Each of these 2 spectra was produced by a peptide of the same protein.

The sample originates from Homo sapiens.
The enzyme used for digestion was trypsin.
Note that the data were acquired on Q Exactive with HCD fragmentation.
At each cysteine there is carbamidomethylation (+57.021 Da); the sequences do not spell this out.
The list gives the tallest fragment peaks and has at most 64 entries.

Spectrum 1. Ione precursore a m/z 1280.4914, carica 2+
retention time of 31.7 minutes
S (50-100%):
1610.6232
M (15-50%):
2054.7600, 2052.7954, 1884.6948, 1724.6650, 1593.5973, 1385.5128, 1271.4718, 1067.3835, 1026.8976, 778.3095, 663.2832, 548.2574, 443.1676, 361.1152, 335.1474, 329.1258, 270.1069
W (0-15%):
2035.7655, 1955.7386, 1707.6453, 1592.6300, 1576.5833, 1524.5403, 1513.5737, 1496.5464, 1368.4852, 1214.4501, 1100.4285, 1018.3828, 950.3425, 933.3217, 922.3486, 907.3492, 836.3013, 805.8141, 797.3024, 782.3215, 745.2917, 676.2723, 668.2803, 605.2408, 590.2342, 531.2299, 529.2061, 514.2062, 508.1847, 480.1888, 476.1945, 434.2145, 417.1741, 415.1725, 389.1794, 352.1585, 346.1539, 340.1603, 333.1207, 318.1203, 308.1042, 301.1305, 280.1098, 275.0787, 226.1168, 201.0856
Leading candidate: AECFPACNPQNGFCEDDNVCR
Conf.: 99%
Other contenders: none found
Fragment ions: 201.0856 [b2] | 226.1168 [internal-PQ] | 275.0787 [internal-CN] | 280.1098 [internal-CF-CO] | 308.1042 [internal-CF] | 318.1203 [y2-NH3] | 329.1258 [internal-PAC] | 333.1207 [a3] | 335.1474 [y2] | 340.1603 [internal-NPQ] | 361.1152 [b3] | 434.2145 [y3] | 443.1676 [internal-PACN] | 476.1945 [internal-CFPA] | 480.1888 [a4] | 508.1847 [b4] | 531.2299 [y4-NH3] | 548.2574 [y4] | 605.2408 [b5] | 663.2832 [y5] | 668.2803 [internal-PACNPQ] | 676.2723 [b6] | 778.3095 [y6] | 797.3024 [y13-NH3(2+)] | 805.8141 [y13(2+)] | 836.3013 [b7] | 907.3492 [y7] | 922.3486 [a8] | 933.3217 [b8-NH3] | 950.3425 [b8] | 1018.3828 [y17-NH3(2+)] | 1026.8976 [y17(2+)] | 1067.3835 [y8] | 1100.4285 [y18(2+)] | 1214.4501 [y9] | 1271.4718 [y10] | 1368.4852 [y11-NH3] | 1385.5128 [y11] | 1496.5464 [y12-NH3] | 1513.5737 [y12] | 1593.5973 [y13-NH3] | 1610.6232 [y13] | 1707.6453 [y14-NH3] | 1724.6650 [y14] | 1884.6948 [y15] | 1955.7386 [y16] | 2035.7655 [y17-NH3] | 2052.7954 [y17]

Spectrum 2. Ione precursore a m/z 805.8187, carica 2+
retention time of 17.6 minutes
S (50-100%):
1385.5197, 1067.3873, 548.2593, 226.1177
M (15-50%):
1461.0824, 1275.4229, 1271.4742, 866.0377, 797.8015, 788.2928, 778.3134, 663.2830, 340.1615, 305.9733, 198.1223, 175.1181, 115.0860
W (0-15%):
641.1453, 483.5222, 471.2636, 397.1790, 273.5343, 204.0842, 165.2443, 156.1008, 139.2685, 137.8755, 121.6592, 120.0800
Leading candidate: PQNGFCEDDNVCR
Conf.: 99%
Other contenders: none found
Fragment ions: 120.0800 [immonium F] | 175.1181 [y1] | 198.1223 [a2] | 226.1177 [b2] | 340.1615 [b3] | 397.1790 [b4] | 548.2593 [y4] | 663.2830 [y5] | 778.3134 [y6] | 1067.3873 [y8] | 1271.4742 [y10] | 1385.5197 [y11]

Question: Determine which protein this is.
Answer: Protein delta homolog 1 (DLK1, P80370).

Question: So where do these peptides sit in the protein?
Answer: AECFPACNPQNGFCEDDNVCR (24-44), PQNGFCEDDNVCR (32-44).

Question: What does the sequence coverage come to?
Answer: They cover 5% of the protein, 21 of its 383 residues.